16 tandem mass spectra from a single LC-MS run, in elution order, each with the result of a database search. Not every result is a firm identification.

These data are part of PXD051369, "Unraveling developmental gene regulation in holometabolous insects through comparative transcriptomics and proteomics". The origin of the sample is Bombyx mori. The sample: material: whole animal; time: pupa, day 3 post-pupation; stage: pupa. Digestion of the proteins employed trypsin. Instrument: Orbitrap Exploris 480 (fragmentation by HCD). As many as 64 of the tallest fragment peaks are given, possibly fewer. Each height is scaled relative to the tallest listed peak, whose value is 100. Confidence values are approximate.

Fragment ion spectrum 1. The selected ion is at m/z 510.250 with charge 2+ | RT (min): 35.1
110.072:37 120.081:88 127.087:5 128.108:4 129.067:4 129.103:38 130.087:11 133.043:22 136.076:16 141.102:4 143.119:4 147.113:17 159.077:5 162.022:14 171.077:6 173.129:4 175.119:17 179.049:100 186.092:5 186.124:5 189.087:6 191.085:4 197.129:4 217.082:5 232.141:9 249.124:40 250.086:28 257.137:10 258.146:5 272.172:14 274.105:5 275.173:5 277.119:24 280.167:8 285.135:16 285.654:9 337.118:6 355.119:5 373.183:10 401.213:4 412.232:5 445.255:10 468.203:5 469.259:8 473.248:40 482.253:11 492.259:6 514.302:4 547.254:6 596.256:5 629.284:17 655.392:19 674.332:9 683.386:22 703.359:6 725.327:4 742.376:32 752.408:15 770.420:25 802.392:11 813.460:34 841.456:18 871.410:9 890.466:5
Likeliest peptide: FELC[Carbamidomethyl]GHQK isolated at M+1 - 0.90
Identified fragments: {"120.081": "imm(F)", "249.124": "a2", "129.103": "y1-H2O", "110.072": "imm(H)", "742.376": "y6", "277.119": "b2", "133.043": "imm(C(cam))", "147.113": "y1", "629.284": "y5", "130.087": "y1-NH3", "871.410": "y7", "469.259": "y4", "412.232": "y3", "258.146": "y2-NH3", "468.203": "internal LC[Carbamidomethyl]GH", "275.173": "y2", "355.119": "internal C[Carbamidomethyl]GH"}

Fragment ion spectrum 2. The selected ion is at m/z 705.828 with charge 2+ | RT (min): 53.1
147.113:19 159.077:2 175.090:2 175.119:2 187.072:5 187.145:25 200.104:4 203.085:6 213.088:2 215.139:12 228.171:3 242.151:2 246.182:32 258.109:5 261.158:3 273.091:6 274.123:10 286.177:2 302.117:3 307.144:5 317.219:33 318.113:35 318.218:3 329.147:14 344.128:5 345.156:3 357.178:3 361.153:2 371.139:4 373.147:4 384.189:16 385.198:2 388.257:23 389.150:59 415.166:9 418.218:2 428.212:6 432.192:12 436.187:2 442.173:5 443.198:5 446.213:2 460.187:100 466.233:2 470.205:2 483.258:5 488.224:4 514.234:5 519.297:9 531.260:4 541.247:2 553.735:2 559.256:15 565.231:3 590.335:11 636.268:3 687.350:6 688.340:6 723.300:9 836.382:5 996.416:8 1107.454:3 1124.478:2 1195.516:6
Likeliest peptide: TLAQC[Carbamidomethyl]LSAEEC[Carbamidomethyl]K isolated at M+1 - 0.99
Identified fragments: {"187.145": "a2", "147.113": "y1", "215.139": "b2", "723.300": "y6", "996.416": "y8", "1195.516": "y10", "687.350": "b6", "836.382": "y7", "307.144": "y2", "636.268": "y5", "565.231": "y4", "1107.454": "y9-NH3", "286.177": "b3", "436.187": "y3", "1124.478": "y9", "553.735": "y9-H2O(2+)"}

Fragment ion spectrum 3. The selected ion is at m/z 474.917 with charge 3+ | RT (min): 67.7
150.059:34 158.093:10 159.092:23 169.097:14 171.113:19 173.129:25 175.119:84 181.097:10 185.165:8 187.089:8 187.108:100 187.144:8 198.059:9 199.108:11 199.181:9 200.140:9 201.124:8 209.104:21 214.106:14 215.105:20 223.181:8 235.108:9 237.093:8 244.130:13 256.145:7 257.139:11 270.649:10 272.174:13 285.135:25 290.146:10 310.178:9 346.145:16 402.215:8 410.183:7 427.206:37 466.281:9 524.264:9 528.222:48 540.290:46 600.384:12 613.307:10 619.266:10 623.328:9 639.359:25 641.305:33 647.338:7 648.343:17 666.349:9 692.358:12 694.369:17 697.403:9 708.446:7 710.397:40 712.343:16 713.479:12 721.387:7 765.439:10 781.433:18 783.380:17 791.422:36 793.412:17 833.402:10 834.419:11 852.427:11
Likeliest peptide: HFENLAAVLHDR isolated at M+1 - 0.99
Identified fragments: {"175.119": "y1", "528.222": "b4", "540.290": "y4", "710.397": "y6", "427.206": "y3", "641.305": "b5", "639.359": "y5", "285.135": "b2", "781.433": "y7", "783.380": "b7", "712.343": "b6", "214.106": "y3(2+)", "257.139": "a2", "613.307": "a5", "270.649": "y4(2+)", "290.146": "y2", "158.093": "y1-NH3", "410.183": "y3-NH3"}

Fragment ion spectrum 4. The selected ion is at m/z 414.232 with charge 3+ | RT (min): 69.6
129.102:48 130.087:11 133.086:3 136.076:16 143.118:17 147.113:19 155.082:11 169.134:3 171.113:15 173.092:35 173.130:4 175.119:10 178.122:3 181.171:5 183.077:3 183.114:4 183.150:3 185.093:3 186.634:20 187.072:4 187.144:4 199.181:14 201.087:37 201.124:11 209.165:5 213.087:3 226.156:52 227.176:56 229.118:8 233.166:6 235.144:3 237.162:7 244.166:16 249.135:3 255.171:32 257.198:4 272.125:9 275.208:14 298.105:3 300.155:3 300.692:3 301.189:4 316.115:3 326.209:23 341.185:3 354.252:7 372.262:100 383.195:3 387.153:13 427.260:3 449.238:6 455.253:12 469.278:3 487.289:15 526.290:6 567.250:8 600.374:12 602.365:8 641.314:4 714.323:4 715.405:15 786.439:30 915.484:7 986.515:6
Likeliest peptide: [Acetyl]-IVAEADIDPKK - 0.90
Identified fragments: {"372.262": "y3", "227.176": "a2", "226.156": "internal PK", "129.102": "y1-H2O", "201.087": "internal AE", "173.092": "internal AE-CO", "255.171": "b2", "786.439": "y7", "326.209": "b3", "186.634": "y3(2+)", "147.113": "y1", "143.118": "internal VA-CO", "487.289": "y4", "715.405": "y6", "171.113": "internal VA", "275.208": "y2", "387.153": "internal AEAD", "455.253": "b4", "600.374": "y5", "201.124": "internal DI-CO", "130.087": "y1-NH3", "272.125": "internal AEA", "229.118": "internal DI", "237.162": "b2-H2O", "915.484": "y8", "354.252": "y3-H2O", "449.238": "y8-H2O(2+)", "986.515": "y9", "526.290": "b5", "641.314": "b6", "187.072": "internal AD", "257.198": "y2-H2O", "178.122": "y3-NH3(2+)", "185.093": "internal DP-CO", "469.278": "y4-H2O", "213.087": "internal DP", "235.144": "y4-H2O(2+)", "300.155": "internal VAE", "183.077": "internal AE-H2O", "316.115": "internal EAD", "300.692": "y5(2+)", "341.185": "internal DPK", "298.105": "internal EAD-H2O"}

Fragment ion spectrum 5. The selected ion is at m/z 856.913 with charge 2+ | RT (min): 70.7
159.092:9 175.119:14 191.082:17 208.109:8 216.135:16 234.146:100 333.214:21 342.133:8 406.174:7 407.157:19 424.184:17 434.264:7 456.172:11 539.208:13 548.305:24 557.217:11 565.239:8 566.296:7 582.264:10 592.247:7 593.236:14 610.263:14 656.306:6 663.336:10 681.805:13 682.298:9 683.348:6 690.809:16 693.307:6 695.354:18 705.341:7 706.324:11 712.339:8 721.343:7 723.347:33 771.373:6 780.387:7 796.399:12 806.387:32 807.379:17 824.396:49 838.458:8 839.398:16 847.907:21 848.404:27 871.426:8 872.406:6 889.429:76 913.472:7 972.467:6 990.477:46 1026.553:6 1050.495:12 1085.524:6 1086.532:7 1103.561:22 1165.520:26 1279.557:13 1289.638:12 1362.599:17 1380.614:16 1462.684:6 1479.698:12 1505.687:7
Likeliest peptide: no confident match

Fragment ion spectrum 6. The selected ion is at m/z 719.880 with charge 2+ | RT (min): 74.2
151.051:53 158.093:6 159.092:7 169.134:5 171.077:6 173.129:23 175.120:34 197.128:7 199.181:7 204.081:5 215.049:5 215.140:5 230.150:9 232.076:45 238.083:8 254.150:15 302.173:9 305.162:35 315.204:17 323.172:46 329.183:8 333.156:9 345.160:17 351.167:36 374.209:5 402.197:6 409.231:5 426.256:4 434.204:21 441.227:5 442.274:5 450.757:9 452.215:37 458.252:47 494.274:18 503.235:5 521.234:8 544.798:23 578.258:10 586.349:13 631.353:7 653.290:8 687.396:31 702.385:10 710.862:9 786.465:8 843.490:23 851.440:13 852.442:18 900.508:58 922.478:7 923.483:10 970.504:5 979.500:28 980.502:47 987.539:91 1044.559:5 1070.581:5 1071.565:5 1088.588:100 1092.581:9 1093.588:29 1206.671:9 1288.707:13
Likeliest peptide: AC[Carbamidomethyl]IIGAGYSGLGAAR isolated at M+2 - 0.90
Identified fragments: {"980.502": "y11 isotope", "232.076": "b2", "175.120": "y1", "1093.588": "y12 isotope", "979.500": "y11", "852.442": "y9 isotope", "345.160": "b3", "851.440": "y9", "923.483": "y10 isotope", "1092.581": "y12", "922.478": "y10", "631.353": "y7", "158.093": "y1-NH3", "204.081": "a2"}

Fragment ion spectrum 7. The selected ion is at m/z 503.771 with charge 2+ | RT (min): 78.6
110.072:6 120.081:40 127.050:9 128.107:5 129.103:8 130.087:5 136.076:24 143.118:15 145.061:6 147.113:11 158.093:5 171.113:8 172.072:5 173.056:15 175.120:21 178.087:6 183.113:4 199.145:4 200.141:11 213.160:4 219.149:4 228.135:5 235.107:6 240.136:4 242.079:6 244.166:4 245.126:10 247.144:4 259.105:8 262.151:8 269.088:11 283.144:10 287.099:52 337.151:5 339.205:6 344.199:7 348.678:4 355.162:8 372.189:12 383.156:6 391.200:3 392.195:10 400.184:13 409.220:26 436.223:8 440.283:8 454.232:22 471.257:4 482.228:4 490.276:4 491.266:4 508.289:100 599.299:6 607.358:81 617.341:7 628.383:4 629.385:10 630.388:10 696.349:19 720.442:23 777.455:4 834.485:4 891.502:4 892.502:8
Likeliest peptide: N[Deamidated]GNLVVFSR - 0.98
Identified fragments: {"508.289": "y4", "607.358": "y5", "287.099": "b3", "120.081": "imm(F)", "409.220": "y3", "720.442": "y6", "175.120": "y1", "173.056": "b2", "400.184": "b4", "372.189": "a4", "269.088": "b3-H2O", "200.141": "internal NL-CO", "245.126": "y2-NH3", "392.195": "y3-NH3", "259.105": "a3", "262.151": "y2", "383.156": "b4-NH3", "145.061": "a2", "235.107": "internal FS", "172.072": "internal GN", "228.135": "internal NL", "158.093": "y1-NH3", "834.485": "y7", "219.149": "internal VF-CO", "482.228": "b5-NH3", "199.145": "internal VV", "247.144": "internal VF", "891.502": "y8", "491.266": "y4-NH3", "490.276": "y4-H2O", "213.160": "internal LV"}

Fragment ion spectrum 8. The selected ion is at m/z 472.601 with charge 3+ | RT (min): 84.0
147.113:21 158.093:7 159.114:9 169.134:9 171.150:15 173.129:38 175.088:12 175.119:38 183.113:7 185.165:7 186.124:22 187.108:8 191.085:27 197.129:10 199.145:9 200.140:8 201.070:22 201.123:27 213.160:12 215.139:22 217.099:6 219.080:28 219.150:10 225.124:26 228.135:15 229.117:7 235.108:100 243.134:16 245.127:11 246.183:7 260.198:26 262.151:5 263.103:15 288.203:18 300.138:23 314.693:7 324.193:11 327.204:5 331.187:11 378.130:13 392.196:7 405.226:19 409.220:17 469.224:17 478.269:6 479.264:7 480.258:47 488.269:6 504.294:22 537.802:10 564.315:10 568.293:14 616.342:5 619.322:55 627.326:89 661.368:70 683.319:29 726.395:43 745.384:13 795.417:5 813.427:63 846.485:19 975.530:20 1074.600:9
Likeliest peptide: [Acetyl]-VTVVEGKPFELR - 0.80
Identified fragments: {"661.368": "y5", "175.119": "y1", "225.124": "b2-H2O", "215.139": "a2", "975.530": "y8", "846.485": "y7", "288.203": "y2", "243.134": "b2", "331.187": "y5(2+)", "324.193": "b3-H2O", "537.802": "y9(2+)", "564.315": "y4", "1074.600": "y9", "479.264": "y8-H2O(2+)", "158.093": "y1-NH3", "488.269": "y8(2+)"}

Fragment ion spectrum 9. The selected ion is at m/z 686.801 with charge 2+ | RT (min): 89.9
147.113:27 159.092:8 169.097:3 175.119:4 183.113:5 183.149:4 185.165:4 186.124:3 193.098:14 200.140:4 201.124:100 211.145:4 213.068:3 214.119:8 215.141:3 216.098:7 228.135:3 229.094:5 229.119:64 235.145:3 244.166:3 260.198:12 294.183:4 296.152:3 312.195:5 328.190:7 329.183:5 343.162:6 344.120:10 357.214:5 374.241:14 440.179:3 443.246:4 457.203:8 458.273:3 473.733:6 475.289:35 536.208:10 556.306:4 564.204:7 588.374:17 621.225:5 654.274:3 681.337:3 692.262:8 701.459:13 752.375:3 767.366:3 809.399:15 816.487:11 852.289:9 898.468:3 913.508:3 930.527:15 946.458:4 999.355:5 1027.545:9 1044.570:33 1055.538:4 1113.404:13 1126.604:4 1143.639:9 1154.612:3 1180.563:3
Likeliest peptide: C[Pyro-carbamidomethyl]PWHGAC[Carbamidomethyl]FNLK - 0.70
Identified fragments: {"147.113": "y1", "809.399": "y7", "374.241": "y3", "1113.404": "b9", "260.198": "y2", "536.208": "a4", "852.289": "b7", "692.262": "b6", "159.092": "imm(W)", "564.204": "b4", "473.733": "y8(2+)", "357.214": "y3-NH3", "621.225": "b5", "999.355": "b8", "946.458": "y8", "681.337": "y5", "213.068": "a2", "752.375": "y6"}

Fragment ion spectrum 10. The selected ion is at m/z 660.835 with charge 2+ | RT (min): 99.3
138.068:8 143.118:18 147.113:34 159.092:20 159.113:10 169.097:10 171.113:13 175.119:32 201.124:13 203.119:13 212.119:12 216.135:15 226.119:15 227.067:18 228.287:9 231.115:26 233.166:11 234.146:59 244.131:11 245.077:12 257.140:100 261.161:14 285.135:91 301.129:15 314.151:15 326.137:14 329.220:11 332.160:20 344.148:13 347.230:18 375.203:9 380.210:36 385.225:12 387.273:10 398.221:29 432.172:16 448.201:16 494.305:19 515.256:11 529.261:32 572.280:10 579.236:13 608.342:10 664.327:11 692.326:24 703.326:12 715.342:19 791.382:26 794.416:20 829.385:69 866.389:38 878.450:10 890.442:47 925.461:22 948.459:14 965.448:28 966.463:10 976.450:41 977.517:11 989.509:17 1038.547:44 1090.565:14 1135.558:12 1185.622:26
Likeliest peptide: [Delta:H(2)C(2)]-FGTVVEC[Carbamidomethyl]DIVR - 0.80
Identified fragments: {"890.442": "y7", "175.119": "y1", "791.382": "y6", "231.115": "b2", "332.160": "b3", "989.509": "y8", "314.151": "b3-H2O", "1090.565": "y9", "203.119": "a2", "387.273": "y3"}

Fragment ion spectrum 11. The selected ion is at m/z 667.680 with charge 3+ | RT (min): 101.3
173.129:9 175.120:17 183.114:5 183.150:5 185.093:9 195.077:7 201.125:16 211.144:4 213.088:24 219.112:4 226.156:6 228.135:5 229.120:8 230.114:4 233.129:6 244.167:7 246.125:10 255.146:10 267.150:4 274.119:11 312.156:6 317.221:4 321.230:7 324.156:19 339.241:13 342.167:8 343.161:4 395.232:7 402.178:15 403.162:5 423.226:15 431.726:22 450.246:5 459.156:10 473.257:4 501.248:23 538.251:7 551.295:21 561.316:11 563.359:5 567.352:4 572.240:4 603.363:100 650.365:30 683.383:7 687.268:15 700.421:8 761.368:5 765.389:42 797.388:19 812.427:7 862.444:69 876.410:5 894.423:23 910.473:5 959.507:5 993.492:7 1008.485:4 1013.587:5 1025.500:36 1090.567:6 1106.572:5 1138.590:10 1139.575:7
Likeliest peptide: KPLPMDDIDLPDVTQFR isolated at M+1 - 0.99
Identified fragments: {"862.444": "y7", "765.389": "y6", "1025.500": "b9", "650.365": "y5", "431.726": "y7(2+)", "551.295": "y4", "797.388": "b7", "175.120": "y1", "687.268": "internal PMDDID", "339.241": "b3", "1138.590": "b10", "459.156": "internal PMDD", "321.230": "b3-H2O", "312.156": "internal PDV", "226.156": "b2", "1090.567": "y9", "910.473": "b8", "450.246": "y3", "572.240": "internal PMDDI"}

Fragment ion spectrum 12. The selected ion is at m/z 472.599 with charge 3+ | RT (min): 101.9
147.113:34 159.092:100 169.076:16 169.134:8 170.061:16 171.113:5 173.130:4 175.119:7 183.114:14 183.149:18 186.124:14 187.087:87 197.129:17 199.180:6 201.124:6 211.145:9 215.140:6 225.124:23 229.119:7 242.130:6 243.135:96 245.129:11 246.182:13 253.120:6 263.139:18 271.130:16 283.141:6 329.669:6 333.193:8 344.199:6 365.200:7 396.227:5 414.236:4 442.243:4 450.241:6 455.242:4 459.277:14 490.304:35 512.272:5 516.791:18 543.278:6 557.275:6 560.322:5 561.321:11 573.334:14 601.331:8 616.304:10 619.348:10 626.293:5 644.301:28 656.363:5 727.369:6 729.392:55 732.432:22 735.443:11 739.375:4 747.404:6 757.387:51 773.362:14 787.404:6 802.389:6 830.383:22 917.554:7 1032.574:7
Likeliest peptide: [Acetyl]-DLLDGKLEPFVK - 0.80
Identified fragments: {"243.135": "a2", "490.304": "y4", "147.113": "y1", "732.432": "y6", "516.791": "y9(2+)", "197.129": "y3(2+)", "271.130": "b2", "573.334": "y10(2+)", "459.277": "y8(2+)", "246.182": "y2", "619.348": "y5", "601.331": "y5-H2O", "1032.574": "y9", "917.554": "y8", "344.199": "internal PFV", "253.120": "b2-H2O", "512.272": "b9(2+)", "414.236": "internal LDGK"}

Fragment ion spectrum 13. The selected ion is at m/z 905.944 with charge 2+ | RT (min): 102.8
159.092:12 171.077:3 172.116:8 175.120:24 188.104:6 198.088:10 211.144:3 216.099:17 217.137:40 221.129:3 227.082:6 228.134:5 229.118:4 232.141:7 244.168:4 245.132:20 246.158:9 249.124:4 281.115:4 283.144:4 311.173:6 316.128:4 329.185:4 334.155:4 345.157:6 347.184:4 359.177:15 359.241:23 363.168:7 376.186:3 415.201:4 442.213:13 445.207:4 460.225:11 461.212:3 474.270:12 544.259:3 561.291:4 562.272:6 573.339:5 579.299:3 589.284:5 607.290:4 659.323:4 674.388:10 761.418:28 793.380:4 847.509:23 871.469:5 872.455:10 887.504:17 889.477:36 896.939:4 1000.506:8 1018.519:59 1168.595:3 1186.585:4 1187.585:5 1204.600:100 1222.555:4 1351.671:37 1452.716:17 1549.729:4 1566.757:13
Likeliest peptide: MLNTFWEQSTVDLAR - 0.99
Cleavage: one end was not made by the enzyme
Identified fragments: {"1204.600": "y10", "1018.519": "y9", "217.137": "a2", "1351.671": "y11", "889.477": "y8", "761.418": "y7", "175.120": "y1", "359.241": "y3", "245.132": "b2", "1452.716": "y12", "216.099": "internal NT", "359.177": "b3", "442.213": "b4-H2O", "1566.757": "y13", "159.092": "imm(W)", "474.270": "y4", "460.225": "b4", "198.088": "internal NT-H2O", "872.455": "y8-NH3", "674.388": "y6", "246.158": "y2", "1000.506": "y9-H2O", "363.168": "internal NTF", "345.157": "internal NTF-H2O", "311.173": "internal LNT-H2O", "188.104": "internal NT-CO", "228.134": "internal LN", "589.284": "b5-H2O", "871.469": "y8-H2O", "573.339": "y5", "1187.585": "y10-NH3", "329.185": "internal LNT", "1549.729": "y13-NH3", "334.155": "internal FW", "229.118": "internal DL", "316.128": "internal WE", "607.290": "b5", "896.939": "parent-H2O(2+)", "1186.585": "y10-H2O", "249.124": "internal TF", "793.380": "b6", "579.299": "a5", "221.129": "internal TF-CO"}

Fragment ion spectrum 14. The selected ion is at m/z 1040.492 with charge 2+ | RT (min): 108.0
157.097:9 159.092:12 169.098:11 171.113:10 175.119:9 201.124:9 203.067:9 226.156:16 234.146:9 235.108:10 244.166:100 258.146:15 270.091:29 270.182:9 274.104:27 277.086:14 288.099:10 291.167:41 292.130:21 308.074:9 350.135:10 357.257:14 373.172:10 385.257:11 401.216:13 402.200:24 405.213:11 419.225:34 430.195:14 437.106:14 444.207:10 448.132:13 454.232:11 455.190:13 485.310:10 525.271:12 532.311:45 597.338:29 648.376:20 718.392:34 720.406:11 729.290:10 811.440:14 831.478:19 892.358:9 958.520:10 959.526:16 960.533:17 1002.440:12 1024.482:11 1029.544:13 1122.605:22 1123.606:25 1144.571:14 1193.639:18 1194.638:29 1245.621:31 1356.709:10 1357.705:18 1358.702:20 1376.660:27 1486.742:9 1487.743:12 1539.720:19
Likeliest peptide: VGISD[Dehydrated]AYM[Oxidation]TDAFYYQIPK - 0.60; or VGIS[Dehydrated]DAYM[Oxidation]TDAFYYQIPK - 0.30
Identified fragments (top candidate): {"244.166": "y2", "1245.621": "y10", "648.376": "y5", "226.156": "y2-H2O", "258.146": "internal GIS", "357.257": "y3", "811.440": "y6", "1144.571": "y9", "1029.544": "y8", "525.271": "b6", "454.232": "b5", "405.213": "internal YQI", "485.310": "y4", "958.520": "y7", "157.097": "b2", "270.182": "b3"}

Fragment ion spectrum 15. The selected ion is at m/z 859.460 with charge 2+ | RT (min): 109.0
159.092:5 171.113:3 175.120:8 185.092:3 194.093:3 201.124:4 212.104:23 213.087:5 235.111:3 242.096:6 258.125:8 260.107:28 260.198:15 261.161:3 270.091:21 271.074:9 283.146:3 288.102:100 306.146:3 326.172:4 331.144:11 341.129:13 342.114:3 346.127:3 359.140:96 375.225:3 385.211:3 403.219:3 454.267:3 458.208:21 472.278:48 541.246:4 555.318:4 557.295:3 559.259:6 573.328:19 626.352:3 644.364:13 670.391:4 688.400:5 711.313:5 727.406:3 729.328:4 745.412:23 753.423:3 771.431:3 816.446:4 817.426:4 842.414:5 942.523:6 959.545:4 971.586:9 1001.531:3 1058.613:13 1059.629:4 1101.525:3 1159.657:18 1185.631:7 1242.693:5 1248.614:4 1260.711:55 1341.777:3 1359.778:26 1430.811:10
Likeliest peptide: [Acetyl]-NMAVTTSLITATPDLK - 0.65
Identified fragments: {"288.102": "b2", "359.140": "b3", "1260.711": "y12", "472.278": "y4", "260.107": "a2", "1359.778": "y13", "745.412": "y7", "270.091": "b2-H2O", "458.208": "b4", "573.328": "y5", "1159.657": "y11", "260.198": "y2", "341.129": "b3-H2O", "1058.613": "y10", "644.364": "y6", "331.144": "a3", "1430.811": "y14", "271.074": "b2-NH3", "971.586": "y9", "559.259": "b5", "1242.693": "y12-H2O", "842.414": "b8-H2O", "213.087": "internal PD", "541.246": "b5-H2O", "326.172": "internal PDL", "555.318": "y5-H2O", "201.124": "internal VT", "729.328": "b7-H2O", "454.267": "y4-H2O", "342.114": "b3-NH3", "1341.777": "y13-H2O", "727.406": "y7-H2O", "185.092": "internal PD-CO", "626.352": "y6-H2O", "171.113": "internal AV", "375.225": "y3", "403.219": "internal TTSL"}

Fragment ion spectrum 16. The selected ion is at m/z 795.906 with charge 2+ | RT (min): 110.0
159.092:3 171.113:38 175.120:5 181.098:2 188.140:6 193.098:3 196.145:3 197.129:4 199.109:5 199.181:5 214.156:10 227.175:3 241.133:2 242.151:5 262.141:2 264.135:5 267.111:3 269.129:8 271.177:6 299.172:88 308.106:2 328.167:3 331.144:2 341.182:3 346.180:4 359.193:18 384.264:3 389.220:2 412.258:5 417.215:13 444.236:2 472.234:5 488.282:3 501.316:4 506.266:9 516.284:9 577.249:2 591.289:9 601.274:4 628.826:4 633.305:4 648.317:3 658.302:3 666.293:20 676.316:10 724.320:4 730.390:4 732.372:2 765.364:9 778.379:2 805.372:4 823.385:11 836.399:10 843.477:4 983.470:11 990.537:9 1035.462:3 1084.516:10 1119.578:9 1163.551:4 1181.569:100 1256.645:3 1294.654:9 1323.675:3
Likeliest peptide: unknown